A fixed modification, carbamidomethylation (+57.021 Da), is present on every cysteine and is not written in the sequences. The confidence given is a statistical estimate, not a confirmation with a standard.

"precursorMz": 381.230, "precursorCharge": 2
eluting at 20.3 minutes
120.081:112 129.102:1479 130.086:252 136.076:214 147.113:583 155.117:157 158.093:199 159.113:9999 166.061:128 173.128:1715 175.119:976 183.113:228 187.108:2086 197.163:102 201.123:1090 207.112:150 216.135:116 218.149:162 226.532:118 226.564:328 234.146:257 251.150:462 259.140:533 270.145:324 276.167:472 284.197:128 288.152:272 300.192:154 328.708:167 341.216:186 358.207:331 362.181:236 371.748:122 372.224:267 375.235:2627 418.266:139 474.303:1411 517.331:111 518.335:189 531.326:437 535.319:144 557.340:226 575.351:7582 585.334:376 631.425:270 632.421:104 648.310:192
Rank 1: SVTVVTR
Reliability: very high
Runners-up: none
Modified residues: none | Calculated mass: 760.4443 Da | Intensity explained: 81% | Source protein: Glycosidase (Ferpe_1425, H9UDA4) | Residues: 631-637 | Residues the ladder does not order: S1-V2
Peak assignments:
ion	m/z
y1-NH3	158.093
a2	159.113
internal VT-CO	173.128
y1	175.119
internal VT-H2O	183.113
b2	187.108
internal VT	201.123
y2-NH3	259.140
b3-H2O	270.145
y2	276.167
b3	288.152
internal VTV	300.192
y6-H2O++	328.708
y3-NH3	358.207
prec-H2O++	372.224
y3	375.235
y4	474.303
y5-H2O	557.340
y5	575.351

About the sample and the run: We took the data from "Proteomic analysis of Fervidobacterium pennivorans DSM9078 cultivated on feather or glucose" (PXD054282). Sample organism: Fervidobacterium pennivorans DSM 9078. Sample details: strain: DSM 9078; genome: CP003260. The sample was digested using trypsin. Spectra from Orbitrap Exploris 480.